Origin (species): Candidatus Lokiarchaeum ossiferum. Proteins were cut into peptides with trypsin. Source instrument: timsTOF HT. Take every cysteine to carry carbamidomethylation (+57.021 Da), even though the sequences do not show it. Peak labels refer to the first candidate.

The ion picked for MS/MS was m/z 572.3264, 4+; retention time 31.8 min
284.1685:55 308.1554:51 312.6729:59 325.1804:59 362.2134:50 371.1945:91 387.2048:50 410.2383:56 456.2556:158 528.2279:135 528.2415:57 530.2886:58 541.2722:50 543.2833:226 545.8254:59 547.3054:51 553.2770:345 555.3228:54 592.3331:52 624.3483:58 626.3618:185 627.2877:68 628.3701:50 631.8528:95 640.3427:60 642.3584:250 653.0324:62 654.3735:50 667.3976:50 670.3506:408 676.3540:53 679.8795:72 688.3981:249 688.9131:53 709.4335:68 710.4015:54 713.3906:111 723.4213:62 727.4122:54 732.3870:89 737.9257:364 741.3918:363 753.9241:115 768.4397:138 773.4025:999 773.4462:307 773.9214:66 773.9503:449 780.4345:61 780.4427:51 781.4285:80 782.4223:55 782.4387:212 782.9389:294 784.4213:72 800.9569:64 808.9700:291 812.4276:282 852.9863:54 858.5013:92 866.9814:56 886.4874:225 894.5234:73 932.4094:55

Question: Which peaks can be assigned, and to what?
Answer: y2+ = 284.1685, y4+ = 456.2556, y5+ = 555.3228, y6+ = 626.3618, y7+ = 723.4213, y7++ = 362.2134, y8+ = 780.4345, y12++ = 631.8528, y13++ = 688.3981, y14++ = 737.9257, y15++ = 773.4462, y16++ = 808.9700, y17++ = 858.5013, b3+ = 387.2048, b6+ = 670.3506, b7+ = 741.3918, b7++ = 371.1945, b8+ = 812.4276, b14++ = 753.9241, b15++ = 782.4387, y13-NH3++ = 679.8795, b5-H2O+ = 553.2770, b15-NH3++ = 773.9214, a6+ = 642.3584, a7+ = 713.3906, y15++ isotope = 773.9503, b15++ isotope = 782.9389

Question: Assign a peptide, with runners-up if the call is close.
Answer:
1) RETPSVAAVIRPTQGPAVATHK (prob. 0.99)
Likely co-fragmented peptide: EQIPESVDVK (2+, m/z 572.30): y5+ = 547.3054, y6+ = 676.3540, y7+ = 773.4025, y8+ = 886.4874